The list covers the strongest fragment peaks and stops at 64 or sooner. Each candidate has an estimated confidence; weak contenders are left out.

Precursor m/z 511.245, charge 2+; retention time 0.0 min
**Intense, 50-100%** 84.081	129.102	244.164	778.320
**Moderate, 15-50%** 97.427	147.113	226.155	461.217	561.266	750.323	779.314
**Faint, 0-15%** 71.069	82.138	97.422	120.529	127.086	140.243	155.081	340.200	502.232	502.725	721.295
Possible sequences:
1. RSTTDCGGPK	0.80
2. another sequence or form	0.20
Neutral mass: 1020.475 Da
Peak annotations: y1 = 147.113, y2 = 244.164, y5 = 461.217, b5 = 561.266, b7 = 721.295, b8 = 778.320, y1-H2O = 129.102, y2-H2O = 226.155, y4-H2O = 340.200, a8 = 750.323, precursor-H2O++ = 502.232, precursor-NH3++ = 502.725, int GP-CO = 127.086, int GP = 155.081, imm. K-NH3 = 84.081

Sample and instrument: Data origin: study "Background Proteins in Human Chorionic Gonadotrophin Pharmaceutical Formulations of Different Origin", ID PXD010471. Source organism: Homo sapiens. The protein sample was treated with trypsin for digestion. Instrument used: Q Exactive. Fragmentation used: HCD.